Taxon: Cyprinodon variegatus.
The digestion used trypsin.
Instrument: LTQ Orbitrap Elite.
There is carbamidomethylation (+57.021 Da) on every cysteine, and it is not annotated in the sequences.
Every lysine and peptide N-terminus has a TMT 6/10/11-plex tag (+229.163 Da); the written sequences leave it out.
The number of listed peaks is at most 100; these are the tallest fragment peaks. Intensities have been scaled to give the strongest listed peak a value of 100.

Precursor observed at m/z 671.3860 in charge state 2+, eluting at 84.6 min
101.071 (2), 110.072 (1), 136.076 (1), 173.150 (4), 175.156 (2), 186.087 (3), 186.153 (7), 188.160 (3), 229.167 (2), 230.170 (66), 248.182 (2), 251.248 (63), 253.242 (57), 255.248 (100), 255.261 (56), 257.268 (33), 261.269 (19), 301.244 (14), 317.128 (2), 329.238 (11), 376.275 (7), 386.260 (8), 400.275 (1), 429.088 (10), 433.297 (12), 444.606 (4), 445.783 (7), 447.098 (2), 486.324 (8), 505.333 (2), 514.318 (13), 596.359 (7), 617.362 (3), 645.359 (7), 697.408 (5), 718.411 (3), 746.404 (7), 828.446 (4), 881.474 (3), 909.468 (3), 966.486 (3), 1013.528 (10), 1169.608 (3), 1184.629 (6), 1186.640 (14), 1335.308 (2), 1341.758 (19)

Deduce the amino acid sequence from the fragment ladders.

The precursor m/z of 671.3860 at charge 2+ translates to a neutral mass of 1340.757 Da.

The y series goes from the C-terminus, and its starting value is water plus a proton (19.018):
y1 376.275: +357.257 = K(+229.16)
y2 433.297: +57.022 = G
y3 596.359: +163.062 = Y
y4 697.408: +101.049 = T
y5 828.446: +131.038 = M
y7 1013.528: +185.082 = a gap that could be A + N, or G + Q
Gap between the last y ion and the whole peptide (MH+): 328.24 = V with the terminal +229.16

b ions, from the N-terminus, starting at a proton (1.007):
b1 329.238: +328.231 = V with the terminal +229.16
b2 386.260: +57.022 = G
b3 514.318: +128.058 = Q
b4 645.359: +131.041 = M
b5 746.404: +101.045 = T
b6 909.468: +163.064 = Y
b7 966.486: +57.018 = G
Difference between MH+ less water and the last b ion: 357.27 = K(+229.16)

The peptide matched here is VGQMTYGK; its mass is calculated as 1340.753 Da.

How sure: 0.99
Peak labels:
101.071 imm Q
136.076 imm Y
230.170 cleaved tag
301.244 a1
329.238 b1
376.275 y1
386.260 b2
433.297 y2
486.324 a3
514.318 b3
596.359 y3
617.362 a4
645.359 b4
697.408 y4
718.411 a5
746.404 b5
828.446 y5
881.474 a6
909.468 b6
966.486 b7
1013.528 y7
1341.758 prec